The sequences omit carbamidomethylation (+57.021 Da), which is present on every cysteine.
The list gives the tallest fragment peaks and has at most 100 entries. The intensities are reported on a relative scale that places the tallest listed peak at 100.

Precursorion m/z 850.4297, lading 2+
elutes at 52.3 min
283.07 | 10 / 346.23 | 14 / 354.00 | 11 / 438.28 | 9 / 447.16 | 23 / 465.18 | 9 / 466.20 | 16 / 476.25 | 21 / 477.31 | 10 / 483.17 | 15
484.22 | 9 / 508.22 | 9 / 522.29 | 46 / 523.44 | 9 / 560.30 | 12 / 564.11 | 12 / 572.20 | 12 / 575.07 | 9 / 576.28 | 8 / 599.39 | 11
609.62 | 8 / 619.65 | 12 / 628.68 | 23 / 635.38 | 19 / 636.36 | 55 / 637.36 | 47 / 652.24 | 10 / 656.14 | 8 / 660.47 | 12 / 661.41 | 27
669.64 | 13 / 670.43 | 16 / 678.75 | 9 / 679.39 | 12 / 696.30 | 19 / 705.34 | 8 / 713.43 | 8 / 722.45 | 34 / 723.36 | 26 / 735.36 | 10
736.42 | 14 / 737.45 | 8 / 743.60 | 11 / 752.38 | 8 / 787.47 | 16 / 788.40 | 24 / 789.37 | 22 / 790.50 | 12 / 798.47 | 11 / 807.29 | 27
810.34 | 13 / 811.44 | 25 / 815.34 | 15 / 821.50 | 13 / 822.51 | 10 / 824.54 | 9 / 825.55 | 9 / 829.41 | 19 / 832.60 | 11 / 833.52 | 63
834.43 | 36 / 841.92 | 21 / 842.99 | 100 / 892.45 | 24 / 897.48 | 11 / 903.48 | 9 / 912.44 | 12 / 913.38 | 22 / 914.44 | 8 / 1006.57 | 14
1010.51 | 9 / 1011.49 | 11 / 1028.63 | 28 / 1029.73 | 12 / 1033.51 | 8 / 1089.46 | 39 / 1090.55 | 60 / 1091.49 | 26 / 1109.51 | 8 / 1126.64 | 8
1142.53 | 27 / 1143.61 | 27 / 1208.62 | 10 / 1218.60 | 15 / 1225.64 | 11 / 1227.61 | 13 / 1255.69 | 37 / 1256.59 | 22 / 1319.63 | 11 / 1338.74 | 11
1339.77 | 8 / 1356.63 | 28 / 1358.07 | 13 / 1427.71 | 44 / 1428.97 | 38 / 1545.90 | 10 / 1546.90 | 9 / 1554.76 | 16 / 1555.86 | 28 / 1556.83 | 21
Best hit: (pyro)-QGNVTKGEDNVVTIDK
Confidence: 90%
Mods: cyclisation to pyroglutamate on the N-terminus
Formula: C71H118N20O28
Calculated mass: 1698.8424 Da
Mass error: +1.4 ppm
Share of listed intensity explained: 9%
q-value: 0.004
Species: Thermaerobacillus caldiproteolyticus
Order not fixed by the main ion series: Q1-N3, V4-T5, G7-E8, N10-V12, T13-K16
Ion assignments: 283.07 b3 | 465.18 b5-H2O | 466.20 b5-NH3 | 476.25 y4 | 483.17 b5 | 609.62 y11²⁺ | 788.40 y7 | 903.48 y8 | 912.44 b9 | 1089.46 y10

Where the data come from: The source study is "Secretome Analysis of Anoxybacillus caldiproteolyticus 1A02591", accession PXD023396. Biological source: Thermaerobacillus caldiproteolyticus. The sample: strain: 1A02591; material: culture supernatant (secretome); medium: casein medium (0.3% casein, 0.2% yeast extract, artificial seawater, pH 7.5); time: 12 h growth at 55°C; extract: TCA/acetone precipitated proteins, trypsin digest; genome: JAEILW000000000. The proteins had been digested by trypsin. Instrument: LTQ Orbitrap Elite; fragmentation: CID. Fragments were measured at unit resolution, so match them within 0.5 m/z.